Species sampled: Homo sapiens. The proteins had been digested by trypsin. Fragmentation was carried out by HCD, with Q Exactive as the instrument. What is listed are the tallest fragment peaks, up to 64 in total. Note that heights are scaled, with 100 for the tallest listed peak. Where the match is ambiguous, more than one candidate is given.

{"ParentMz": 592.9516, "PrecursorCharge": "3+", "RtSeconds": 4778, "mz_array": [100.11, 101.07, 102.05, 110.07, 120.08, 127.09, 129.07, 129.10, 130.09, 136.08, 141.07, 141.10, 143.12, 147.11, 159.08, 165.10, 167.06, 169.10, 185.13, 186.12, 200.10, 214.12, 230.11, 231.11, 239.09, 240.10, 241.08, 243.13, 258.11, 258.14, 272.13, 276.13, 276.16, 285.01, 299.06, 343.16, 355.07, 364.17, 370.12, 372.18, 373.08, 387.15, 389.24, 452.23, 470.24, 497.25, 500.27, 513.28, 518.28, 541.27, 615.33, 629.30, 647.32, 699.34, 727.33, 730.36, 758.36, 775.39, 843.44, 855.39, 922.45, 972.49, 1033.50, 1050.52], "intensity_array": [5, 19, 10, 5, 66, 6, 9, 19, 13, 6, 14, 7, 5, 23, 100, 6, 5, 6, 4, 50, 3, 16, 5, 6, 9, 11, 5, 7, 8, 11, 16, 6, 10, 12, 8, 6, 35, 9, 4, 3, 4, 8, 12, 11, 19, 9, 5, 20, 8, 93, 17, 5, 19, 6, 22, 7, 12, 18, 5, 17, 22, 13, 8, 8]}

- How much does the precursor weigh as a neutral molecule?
  1775.833 Da, found by subtracting 1.00728 from the m/z and multiplying the difference by 3.

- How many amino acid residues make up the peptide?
  The peptide is 14 residues long.

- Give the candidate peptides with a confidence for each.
  RDPTAE(cam)QFQEELEK (0.90)

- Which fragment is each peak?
  101.07 [imm Q], 102.05 [imm E], 120.08 [imm F], 129.10 [y1-H2O], 130.09 [y1-NH3], 147.11 [y1], 230.11 [internal AE(cam)-CO], 240.10 [internal AE(cam)-H2O], 243.13 [internal EL], 258.11 [internal AE(cam)], 258.14 [y2-H2O], 272.13 [b2], 276.13 [internal QF], 276.16 [y2], 364.17 [b6++], 372.18 [internal EEL], 387.15 [internal QEE], 389.24 [y3], 452.23 [b4-H2O], 470.24 [b4], 500.27 [y4-H2O], 513.28 [a5], 518.28 [y4], 541.27 [b5], 629.30 [y5-H2O], 647.32 [y5], 699.34 [a6], 727.33 [b6], 758.36 [y6-NH3], 775.39 [y6], 855.39 [b7], 922.45 [y7], 1033.50 [y8-NH3], 1050.52 [y8]

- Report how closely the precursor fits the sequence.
  The error is +0.2 ppm, given a calculated m/z of 592.9515.

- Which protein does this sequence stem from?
  Caspase-14 (CASP14, P31944), residues 54 to 67.

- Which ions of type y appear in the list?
  y1, y2, y3, y4, y5, y6, y7 and y8.